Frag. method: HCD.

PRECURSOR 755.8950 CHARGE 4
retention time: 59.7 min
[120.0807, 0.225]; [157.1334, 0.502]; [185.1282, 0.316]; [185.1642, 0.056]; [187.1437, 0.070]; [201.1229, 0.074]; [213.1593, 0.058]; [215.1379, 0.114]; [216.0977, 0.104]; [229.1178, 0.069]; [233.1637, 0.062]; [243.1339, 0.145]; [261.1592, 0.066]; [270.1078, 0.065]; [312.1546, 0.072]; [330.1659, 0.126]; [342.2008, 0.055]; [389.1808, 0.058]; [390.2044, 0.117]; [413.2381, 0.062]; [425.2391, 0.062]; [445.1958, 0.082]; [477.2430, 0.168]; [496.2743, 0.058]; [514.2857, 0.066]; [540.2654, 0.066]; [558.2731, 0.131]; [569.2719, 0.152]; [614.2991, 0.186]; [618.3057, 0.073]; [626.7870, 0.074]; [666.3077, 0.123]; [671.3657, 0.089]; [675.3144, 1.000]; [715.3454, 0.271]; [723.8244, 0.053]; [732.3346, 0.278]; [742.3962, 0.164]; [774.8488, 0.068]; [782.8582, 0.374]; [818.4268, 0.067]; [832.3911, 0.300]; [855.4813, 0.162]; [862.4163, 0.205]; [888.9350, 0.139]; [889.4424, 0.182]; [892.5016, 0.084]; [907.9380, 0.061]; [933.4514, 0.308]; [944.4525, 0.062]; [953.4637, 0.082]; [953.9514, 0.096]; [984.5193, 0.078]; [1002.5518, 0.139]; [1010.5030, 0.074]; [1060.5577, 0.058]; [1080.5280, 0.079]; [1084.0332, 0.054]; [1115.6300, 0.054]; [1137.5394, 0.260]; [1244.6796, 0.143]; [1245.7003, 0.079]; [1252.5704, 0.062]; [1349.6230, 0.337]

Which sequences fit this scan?
AILDTLDIFLEIVTNPDGFAFTHSTNR, probability 99%

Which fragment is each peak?
immonium F = 120.08, a2 = 157.13, b2 = 185.13, internal IV-CO = 185.16, internal TL-CO = 187.14, internal VT = 201.12, internal IV = 213.16, internal TL = 215.14, internal TN = 216.10, internal LD = 229.12, internal IF-CO = 233.16, internal LE = 243.13, internal IF = 261.16, internal PDG = 270.11, internal LDT-H2O = 312.15, internal LDT = 330.17, internal ILD = 342.20, y3 = 390.20, b4 = 413.24, y4 = 477.24, b5-H2O = 496.27, b5 = 514.29, y10++ = 569.27, y5 = 614.30, y11++ = 626.79, y12-H2O++ = 666.31, y12++ = 675.31, y6 = 715.35, y13-NH3++ = 723.82, y13++ = 732.33, b7 = 742.40, y14++ = 782.86, y15++ = 832.39, b8 = 855.48, y7 = 862.42, y16++ = 888.94, y16++ 13C = 889.44, y8 = 933.45, y17-H2O++ = 944.45, y17++ = 953.46, b9 = 1002.55, y9 = 1080.53, b10 = 1115.63, y10 = 1137.54, b11 = 1244.68, y11 = 1252.57, y12 = 1349.62

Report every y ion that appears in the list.
y3, y4, y5, y6, y7, y8, y9, y10, y11, y12, y13, y14, y15, y16 and y17.

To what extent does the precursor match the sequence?
Compared with the calculated m/z (755.8896), the error amounts to +7.2 ppm.